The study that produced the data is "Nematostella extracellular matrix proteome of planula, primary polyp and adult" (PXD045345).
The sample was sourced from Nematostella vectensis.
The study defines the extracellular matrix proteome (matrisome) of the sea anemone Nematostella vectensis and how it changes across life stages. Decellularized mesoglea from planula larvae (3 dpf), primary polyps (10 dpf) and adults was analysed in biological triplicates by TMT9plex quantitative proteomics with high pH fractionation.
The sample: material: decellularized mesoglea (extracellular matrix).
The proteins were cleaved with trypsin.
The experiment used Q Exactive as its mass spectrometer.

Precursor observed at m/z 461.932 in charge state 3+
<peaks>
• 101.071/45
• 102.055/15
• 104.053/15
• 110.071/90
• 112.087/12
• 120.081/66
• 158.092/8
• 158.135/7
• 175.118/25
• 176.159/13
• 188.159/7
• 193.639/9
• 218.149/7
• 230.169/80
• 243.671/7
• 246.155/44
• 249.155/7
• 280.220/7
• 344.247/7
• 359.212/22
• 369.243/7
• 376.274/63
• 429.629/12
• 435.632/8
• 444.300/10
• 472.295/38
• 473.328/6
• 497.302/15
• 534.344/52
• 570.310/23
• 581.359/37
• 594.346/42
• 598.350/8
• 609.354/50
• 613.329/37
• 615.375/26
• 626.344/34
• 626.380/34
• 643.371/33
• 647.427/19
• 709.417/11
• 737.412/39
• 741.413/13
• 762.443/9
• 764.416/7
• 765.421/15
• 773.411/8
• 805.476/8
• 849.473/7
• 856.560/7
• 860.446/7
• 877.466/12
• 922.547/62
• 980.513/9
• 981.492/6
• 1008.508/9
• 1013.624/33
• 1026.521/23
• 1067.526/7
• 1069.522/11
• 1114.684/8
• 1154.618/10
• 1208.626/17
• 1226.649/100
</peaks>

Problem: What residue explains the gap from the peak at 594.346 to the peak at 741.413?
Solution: The difference is 147.067, which corresponds to phenylalanine (F), residue mass 147.068.

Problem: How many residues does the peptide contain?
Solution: The peptide has 7 residues.

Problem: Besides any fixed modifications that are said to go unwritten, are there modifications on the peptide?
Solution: Modified: yes (a TMT 6/10/11-plex tag on the N-terminus and a TMT 6/10/11-plex tag on K7).

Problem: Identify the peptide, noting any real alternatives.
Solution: (+229.16)-RQEFSMK(+229.16)
Estimated confidence: confident
Also possible: none found

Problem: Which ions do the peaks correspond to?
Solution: [(376.274, "y1"), (594.346, "y3"), (741.413, "y4"), (193.639, "b1++"), (643.371, "b3"), (877.466, "b5"), (1008.508, "b6"), (981.492, "y6-NH3"), (497.302, "b2-NH3"), (249.155, "b2-NH3++"), (626.344, "b3-NH3"), (773.411, "b4-NH3"), (860.446, "b5-NH3"), (615.375, "a3"), (849.473, "a5"), (980.513, "a6"), (101.071, "immonium Q"), (102.055, "immonium E"), (104.053, "immonium M"), (112.087, "immonium R-NH3"), (120.081, "immonium F"), (230.169, "cleaved tag")]

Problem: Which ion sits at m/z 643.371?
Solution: What appears at m/z 643.371 is b3, namely the first 3 residues (RQE), charge 1+.

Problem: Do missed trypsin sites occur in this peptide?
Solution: Total missed: 1 (after R1).

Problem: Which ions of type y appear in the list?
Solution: y1, y3 and y4.